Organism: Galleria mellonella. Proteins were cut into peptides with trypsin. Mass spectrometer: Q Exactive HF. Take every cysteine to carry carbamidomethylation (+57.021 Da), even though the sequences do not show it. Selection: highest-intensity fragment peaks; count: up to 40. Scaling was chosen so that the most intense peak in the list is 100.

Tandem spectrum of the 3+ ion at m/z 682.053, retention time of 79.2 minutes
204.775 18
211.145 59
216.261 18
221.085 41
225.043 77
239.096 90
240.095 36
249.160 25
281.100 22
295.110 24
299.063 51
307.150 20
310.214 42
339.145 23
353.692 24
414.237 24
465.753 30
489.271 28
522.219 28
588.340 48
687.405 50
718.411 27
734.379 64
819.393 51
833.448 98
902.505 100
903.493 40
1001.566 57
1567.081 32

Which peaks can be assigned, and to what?
211.145 = int. PL, 310.214 = int. VPL, 414.237 = int. VSQV, 465.753 = b8++, 489.271 = y4, 522.219 = b4, 588.340 = y5, 687.405 = y6, 734.379 = b6, 833.448 = b7, 902.505 = y8, 1001.566 = y9

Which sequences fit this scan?
N[+0.9840]YKDLVVPLVSQVVDNLK
How sure: fairly high, 95%